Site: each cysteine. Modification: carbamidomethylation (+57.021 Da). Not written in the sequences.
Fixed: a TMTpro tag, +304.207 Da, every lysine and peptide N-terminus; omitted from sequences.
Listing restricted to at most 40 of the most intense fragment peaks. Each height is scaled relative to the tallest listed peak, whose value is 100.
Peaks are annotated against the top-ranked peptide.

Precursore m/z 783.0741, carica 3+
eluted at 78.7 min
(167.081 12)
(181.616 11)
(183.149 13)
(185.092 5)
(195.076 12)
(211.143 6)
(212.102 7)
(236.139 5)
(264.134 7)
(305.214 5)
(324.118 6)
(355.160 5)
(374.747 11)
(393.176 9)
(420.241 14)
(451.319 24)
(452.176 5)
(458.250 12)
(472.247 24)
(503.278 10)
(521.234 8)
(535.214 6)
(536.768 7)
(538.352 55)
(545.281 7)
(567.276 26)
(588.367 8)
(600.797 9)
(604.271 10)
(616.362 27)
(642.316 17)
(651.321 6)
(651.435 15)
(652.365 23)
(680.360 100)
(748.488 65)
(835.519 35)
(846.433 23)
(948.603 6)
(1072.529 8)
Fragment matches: 680.360: b3, 748.488: y4, 538.352: y2, 835.519: y5, 616.362: b3-CH4SO, 567.276: b2, 451.319: y1, 652.365: a3, 846.433: b5-H3PO4, 651.435: y3, 420.241: b1, 183.149: LP-CO internal, 167.081: SP-H2O internal, 374.747: y4++, 503.278: b2-CH4SO, 1072.529: b7-H3PO4, 948.603: y6, 211.143: LP internal, 185.092: SP internal, 305.214: cleaved tag, 355.160: PEQ internal
Call: DM(ox)LPS(ph)PEQTLSPLSK (near certain, 99%)
Modified residues: oxidation on M2 and phosphorylation on S5
Molecular formula: C87[13C]14H170N19[15N]4O35PS
Theoretical neutral mass: 2346.2039 Da
Error: -1.5 ppm
Bonds covered: 9 of 14
From protein: Cordon-bleu protein-like 1 (COBLL1, Q53SF7)
Residues: 907-921
Species: Homo sapiens
Measured neutral mass: 2346.200 Da
Order not shown by the fragments: P4-T9

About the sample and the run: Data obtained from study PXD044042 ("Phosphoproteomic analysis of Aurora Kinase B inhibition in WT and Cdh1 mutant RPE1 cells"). The origin of the sample is Homo sapiens. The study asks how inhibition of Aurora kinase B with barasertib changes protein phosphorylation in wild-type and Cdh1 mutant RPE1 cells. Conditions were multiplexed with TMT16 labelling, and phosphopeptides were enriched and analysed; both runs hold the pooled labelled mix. Recorded for this sample: strain: RPE1; material: cells; tmt mix: wild type and Cdh1 mutant, barasertib and untreated. The enzyme used for digestion was trypsin. Instrument: Orbitrap Eclipse, HCD.